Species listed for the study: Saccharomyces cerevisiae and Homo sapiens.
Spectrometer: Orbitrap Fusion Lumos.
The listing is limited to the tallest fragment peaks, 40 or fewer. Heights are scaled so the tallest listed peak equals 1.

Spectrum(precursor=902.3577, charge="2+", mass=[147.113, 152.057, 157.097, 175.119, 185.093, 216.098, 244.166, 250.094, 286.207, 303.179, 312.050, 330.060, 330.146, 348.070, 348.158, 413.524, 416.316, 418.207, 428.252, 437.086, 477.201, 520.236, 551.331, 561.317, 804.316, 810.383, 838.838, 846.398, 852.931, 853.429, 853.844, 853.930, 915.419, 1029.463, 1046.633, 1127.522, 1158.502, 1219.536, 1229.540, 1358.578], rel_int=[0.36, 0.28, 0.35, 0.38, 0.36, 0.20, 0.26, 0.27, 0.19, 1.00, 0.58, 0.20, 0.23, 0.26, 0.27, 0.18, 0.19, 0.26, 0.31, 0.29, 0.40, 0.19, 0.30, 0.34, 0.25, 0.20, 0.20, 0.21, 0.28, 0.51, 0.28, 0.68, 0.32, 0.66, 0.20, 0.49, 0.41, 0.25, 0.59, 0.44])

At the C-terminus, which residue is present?
It is arginine (R).

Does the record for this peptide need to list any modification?
Modified: yes (phosphorylation on S8).

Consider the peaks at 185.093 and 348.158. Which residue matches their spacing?
The spacing comes out at 163.065. That corresponds to tyrosine (Y), residue mass 163.063.

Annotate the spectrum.
175.119: y1, 303.179: y2, 418.207: y3, 846.398: y7, 185.093: b2, 348.158: b3, 477.201: b4, 915.419: y8-H3PO4, 1029.463: y9-H3PO4, 1158.502: y10-H3PO4, 1229.540: y11-H3PO4, 1358.578: y12-H3PO4, 330.146: b3-H2O, 157.097: a2

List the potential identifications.
SPYEAENS(ph)GEELDQR (99%)

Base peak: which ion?
The peak at m/z 303.179 is assigned to y2, which represents the last 2 residues (QR), charge 1+.

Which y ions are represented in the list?
y1, y2, y3 and y7.

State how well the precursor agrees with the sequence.
Using the theoretical m/z of 902.3571, one obtains an error of +0.7 ppm.

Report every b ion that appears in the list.
b2, b3 and b4.